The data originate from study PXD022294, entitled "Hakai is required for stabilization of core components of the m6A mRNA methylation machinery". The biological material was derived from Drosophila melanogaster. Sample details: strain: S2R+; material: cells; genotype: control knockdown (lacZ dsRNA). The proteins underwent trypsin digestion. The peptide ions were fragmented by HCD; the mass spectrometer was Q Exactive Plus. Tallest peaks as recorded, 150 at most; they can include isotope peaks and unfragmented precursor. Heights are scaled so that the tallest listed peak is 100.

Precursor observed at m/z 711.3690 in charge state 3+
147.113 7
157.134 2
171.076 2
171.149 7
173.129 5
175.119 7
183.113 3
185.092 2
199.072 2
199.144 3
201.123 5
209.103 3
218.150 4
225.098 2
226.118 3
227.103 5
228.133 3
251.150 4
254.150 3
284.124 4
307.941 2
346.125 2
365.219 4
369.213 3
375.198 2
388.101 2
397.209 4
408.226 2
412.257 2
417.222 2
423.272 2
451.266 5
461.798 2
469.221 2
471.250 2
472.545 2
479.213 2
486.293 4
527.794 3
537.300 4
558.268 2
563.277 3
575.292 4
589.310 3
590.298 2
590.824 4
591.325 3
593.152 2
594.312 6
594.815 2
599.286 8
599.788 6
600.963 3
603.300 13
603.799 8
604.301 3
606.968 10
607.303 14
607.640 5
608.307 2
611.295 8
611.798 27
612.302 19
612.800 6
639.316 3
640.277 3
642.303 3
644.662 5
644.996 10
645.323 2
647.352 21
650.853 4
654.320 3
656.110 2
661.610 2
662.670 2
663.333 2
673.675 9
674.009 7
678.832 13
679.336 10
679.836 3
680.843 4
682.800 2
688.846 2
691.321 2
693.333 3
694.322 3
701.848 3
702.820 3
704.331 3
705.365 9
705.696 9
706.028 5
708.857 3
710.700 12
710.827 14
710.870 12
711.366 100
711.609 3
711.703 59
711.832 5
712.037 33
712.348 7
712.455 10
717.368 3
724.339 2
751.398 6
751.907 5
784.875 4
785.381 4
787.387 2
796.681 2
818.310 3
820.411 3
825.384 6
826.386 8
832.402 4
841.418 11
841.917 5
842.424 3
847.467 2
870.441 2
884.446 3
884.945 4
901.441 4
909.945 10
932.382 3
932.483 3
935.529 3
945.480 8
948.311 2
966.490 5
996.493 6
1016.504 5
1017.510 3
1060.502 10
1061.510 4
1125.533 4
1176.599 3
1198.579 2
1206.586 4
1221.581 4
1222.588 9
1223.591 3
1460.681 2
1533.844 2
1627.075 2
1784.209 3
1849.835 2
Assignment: LSLHLENKHDIDQSHFAK, 0.99
Modifications: none | Chemical formula: C94H146N28O29 | Calculated monoisotopic mass: 2131.0811 Da | Precursor mass error: +1.9 ppm | Intensity explained: 48% | Bonds covered: 15 of 17 | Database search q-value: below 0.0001 | Measured neutral mass: 2131.085 Da
Peak assignments: 147.113 y1, 173.129 a2, 183.113 y3^2, 201.123 b2, 218.150 y2, 365.219 y3, 423.272 a4, 451.266 b4, 527.794 b9-H2O^2, 589.310 y5, 594.312 b10^2, 594.815 b10^2 isotope, 599.286 y10^2, 599.788 y10^2 isotope, 606.968 y15^3, 607.303 y15^3 isotope, 607.640 y15^3 2nd isotope, 644.662 y16^3, 644.996 y16^3 isotope, 650.853 b11^2, 663.333 y11^2, 673.675 y17^3, 674.009 y17^3 isotope, 705.365 p-H2O^3, 705.696 p-H2O^3 isotope, 706.028 p-H2O^3 2nd isotope, 711.366 p^3, 711.703 p^3 isotope, 712.037 p^3 2nd isotope, 717.368 y6, 784.875 y13^2, 785.381 y13^2 isotope, 832.402 y7, 841.418 y14^2, 841.917 y14^2 isotope, 842.424 y14^2 2nd isotope, 884.446 b15^2, 884.945 b15^2 isotope, 901.441 y15-NH3^2, 909.945 y15^2, 935.529 b8, 945.480 y8, 966.490 y16^2, 1060.502 y9, 1061.510 y9 isotope